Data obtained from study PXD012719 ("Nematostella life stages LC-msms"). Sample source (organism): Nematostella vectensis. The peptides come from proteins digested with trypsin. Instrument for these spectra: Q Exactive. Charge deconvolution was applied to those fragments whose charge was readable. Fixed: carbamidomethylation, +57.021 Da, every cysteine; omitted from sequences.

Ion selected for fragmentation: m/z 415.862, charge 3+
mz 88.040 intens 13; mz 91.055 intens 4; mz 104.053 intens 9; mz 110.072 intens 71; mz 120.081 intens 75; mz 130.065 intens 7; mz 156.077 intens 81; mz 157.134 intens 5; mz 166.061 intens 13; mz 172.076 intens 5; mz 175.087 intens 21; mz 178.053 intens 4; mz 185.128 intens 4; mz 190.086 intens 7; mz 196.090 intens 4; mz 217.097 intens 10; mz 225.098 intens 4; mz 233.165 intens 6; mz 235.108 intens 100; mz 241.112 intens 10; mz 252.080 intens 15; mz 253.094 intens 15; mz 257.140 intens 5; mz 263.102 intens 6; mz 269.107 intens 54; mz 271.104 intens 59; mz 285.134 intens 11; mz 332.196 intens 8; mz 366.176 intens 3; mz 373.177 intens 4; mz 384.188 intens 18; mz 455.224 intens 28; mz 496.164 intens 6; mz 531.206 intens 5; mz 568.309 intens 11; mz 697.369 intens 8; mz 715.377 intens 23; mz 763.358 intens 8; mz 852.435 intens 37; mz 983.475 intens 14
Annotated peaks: [(156.077, "y1 +H"), (271.104, "y2 +D"), (384.188, "y3 +I"), (455.224, "y4 +A"), (568.309, "y5 +L"), (715.377, "y6 +F"), (852.435, "y7 +H"), (983.475, "y8 +M"), (263.102, "b2 +DF"), (531.206, "b4 +MH"), (253.094, "y2-H2O"), (366.176, "y3-H2O"), (697.369, "y6-H2O"), (88.040, "a1"), (235.108, "a2"), (157.134, "internal-LA-CO"), (185.128, "internal-LA"), (241.112, "internal-MH-CO"), (257.140, "internal-HF-CO"), (269.107, "internal-MH"), (285.134, "internal-HF"), (332.196, "internal-FLA"), (104.053, "immonium M"), (110.072, "immonium H"), (120.081, "immonium F")]
Leading candidate: DFMHFLAIDH (0.99)
Modified residues: none; Share of listed intensity explained: 85%; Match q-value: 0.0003